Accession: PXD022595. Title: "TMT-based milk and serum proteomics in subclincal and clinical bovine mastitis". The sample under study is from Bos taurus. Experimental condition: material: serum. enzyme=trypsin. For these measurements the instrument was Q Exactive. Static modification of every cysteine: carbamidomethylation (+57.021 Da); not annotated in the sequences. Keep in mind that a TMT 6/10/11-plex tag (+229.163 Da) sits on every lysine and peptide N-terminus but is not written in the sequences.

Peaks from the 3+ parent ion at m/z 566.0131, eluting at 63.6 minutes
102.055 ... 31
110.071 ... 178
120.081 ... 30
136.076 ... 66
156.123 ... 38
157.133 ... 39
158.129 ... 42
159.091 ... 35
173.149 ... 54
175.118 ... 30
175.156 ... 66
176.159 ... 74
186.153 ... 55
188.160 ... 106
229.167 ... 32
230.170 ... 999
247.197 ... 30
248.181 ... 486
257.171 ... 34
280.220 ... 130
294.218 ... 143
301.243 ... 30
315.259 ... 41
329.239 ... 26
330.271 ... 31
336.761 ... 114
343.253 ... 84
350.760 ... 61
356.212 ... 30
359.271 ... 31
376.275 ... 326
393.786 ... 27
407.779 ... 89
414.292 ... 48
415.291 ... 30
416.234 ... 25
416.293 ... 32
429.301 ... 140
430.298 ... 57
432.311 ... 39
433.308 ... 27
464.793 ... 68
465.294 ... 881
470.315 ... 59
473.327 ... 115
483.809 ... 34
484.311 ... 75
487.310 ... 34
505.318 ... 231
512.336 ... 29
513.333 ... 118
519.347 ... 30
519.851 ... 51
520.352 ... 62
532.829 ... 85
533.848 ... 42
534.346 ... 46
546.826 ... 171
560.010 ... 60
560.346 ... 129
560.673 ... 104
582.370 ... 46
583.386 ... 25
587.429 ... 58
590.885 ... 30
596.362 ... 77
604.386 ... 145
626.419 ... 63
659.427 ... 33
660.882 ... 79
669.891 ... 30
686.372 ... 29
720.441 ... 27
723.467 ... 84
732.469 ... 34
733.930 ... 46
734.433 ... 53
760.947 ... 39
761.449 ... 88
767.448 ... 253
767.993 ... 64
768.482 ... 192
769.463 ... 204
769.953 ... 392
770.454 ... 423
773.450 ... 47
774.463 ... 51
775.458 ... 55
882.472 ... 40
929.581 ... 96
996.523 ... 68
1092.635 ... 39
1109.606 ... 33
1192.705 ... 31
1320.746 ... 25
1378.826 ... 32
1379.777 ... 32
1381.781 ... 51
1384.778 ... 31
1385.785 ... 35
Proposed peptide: KINDYVEK - 99%
Modifications: only the fixed ones | Formula: C69[13C]12H133N14[15N]3O21 | Calculated mass: 1695.0176 Da | Error: -0.1 ppm | Bonds covered: 7 of 7 | Taxon: Bos taurus | Residues the ladder does not order: none
Ions assigned: 230.170 = whole tag, 465.294 = b4^2, 376.275 = y1, 767.448 = y4, 505.318 = y2, 546.826 = b5^2, 604.386 = y3, 294.218 = b1^2, 929.581 = b4, 407.779 = b3^2, 660.882 = b7^2, 596.362 = b6^2, 996.523 = y6, 136.076 = imm(Y), 350.760 = b2^2, 560.010 = precursor-H2O^3, 587.429 = b1, 882.472 = y5, 1092.635 = b5, 487.310 = y2-H2O, 1109.606 = y7, 102.055 = imm(E), 1320.746 = b7